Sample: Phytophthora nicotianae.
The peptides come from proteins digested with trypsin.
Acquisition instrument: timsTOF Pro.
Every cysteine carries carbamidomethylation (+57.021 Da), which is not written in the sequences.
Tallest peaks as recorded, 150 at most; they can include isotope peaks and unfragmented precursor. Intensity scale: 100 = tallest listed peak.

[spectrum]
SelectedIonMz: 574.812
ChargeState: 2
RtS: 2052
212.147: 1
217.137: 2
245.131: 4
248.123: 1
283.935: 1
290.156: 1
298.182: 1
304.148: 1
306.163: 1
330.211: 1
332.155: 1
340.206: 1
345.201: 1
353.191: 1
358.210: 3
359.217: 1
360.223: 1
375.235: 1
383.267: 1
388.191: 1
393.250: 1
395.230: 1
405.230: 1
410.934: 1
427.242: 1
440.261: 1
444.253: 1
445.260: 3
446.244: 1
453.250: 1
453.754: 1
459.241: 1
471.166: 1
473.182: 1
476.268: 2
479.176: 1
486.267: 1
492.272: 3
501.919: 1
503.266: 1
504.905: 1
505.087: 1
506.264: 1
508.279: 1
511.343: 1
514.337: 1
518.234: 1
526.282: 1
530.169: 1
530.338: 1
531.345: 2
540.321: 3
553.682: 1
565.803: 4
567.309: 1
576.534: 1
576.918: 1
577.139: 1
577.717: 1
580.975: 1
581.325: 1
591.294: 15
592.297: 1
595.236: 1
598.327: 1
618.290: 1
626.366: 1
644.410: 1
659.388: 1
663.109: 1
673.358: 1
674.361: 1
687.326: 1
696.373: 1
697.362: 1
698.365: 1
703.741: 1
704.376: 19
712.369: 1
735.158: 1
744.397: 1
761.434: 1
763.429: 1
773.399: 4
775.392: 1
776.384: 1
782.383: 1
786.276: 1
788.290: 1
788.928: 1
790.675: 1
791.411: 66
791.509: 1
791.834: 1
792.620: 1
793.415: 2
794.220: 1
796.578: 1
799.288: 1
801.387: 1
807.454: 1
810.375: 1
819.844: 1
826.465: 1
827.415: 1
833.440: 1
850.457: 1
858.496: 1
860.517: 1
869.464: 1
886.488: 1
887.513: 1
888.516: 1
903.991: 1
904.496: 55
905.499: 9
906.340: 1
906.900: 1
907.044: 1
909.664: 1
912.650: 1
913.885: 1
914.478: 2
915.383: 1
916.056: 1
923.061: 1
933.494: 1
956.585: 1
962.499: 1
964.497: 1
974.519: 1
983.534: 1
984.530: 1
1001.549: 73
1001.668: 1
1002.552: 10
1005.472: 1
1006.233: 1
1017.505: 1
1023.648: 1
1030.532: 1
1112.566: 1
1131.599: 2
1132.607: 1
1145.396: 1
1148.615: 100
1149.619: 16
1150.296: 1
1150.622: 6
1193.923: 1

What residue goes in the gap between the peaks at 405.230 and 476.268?
The match is alanine (A): gap 71.038, residue mass 71.037.

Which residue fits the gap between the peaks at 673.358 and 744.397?
Gap: 71.039 | Match: alanine (A) | Residue mass: 71.037

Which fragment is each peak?
306.163 y2 | 405.230 y3 | 476.268 y4 | 591.294 y5 | 704.376 y6 | 791.411 y7 | 904.496 y8 | 1001.549 y9 | 245.131 b2 | 358.210 b3 | 673.358 b6 | 744.397 b7 | 459.241 y4-NH3 | 773.399 y7-H2O | 886.488 y8-H2O | 983.534 y9-H2O | 984.530 y9-NH3 | 492.272 y9-H2O^2 | 340.206 b3-H2O | 540.321 b5-H2O | 217.137 a2 | 565.803 precursor-H2O^2 | 1148.615 precursor | 359.217 b3 isotope | 360.223 b3 2nd isotope | 592.297 y5 isotope | 674.361 b6 isotope | 905.499 y8 isotope | 1002.552 y9 isotope | 1149.619 precursor isotope | 1150.622 precursor 2nd isotope

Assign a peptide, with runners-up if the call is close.
FPLSIDAVMR
Confidence in the match: 99%

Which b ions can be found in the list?
b2, b3, b6 and b7.